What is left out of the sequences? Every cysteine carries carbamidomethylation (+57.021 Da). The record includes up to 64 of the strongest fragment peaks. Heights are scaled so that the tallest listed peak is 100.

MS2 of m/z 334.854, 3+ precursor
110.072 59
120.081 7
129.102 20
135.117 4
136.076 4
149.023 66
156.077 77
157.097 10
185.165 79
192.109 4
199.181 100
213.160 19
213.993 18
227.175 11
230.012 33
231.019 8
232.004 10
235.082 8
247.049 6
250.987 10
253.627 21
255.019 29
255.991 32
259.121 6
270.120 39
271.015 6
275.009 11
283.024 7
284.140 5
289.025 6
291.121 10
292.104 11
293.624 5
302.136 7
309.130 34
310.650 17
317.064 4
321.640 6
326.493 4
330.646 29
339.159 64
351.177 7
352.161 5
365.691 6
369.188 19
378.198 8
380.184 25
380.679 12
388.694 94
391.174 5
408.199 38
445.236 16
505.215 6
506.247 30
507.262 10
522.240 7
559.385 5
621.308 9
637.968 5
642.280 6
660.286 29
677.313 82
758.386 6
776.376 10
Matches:
1. ILVGNHVNH (confident)
Modifications: none | Formula: C44H71N15O12 | Theoretical neutral mass: 1001.5407 Da | Share of listed intensity explained: 70% | Backbone bonds with an ion: 8 of 8 | Protein: CCA tRNA nucleotidyltransferase 1, mitochondrial (TRNT1, Q96Q11) | Protein positions: 245-253 | Species: Homo sapiens | Neutral mass: 1001.540 Da | Residues the ladder does not order: none
Peak labels: 156.077 y1, 270.120 y2, 369.188 y3, 506.247 y4, 253.627 y4^2, 310.650 y5^2, 677.313 y6, 339.159 y6^2, 776.376 y7, 388.694 y7^2, 445.236 y8^2, 227.175 b2, 351.177 y3-H2O, 352.161 y3-NH3, 302.136 y5-NH3^2, 660.286 y6-NH3, 330.646 y6-NH3^2, 380.184 y7-NH3^2, 199.181 a2, 129.102 VG-CO internal, 157.097 VG internal, 185.165 LV-CO internal, 213.160 LV internal, 309.130 GNH internal, 408.199 VGNH internal, 110.072 immonium H

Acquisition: Sample from Homo sapiens. Fragmentation was carried out by HCD.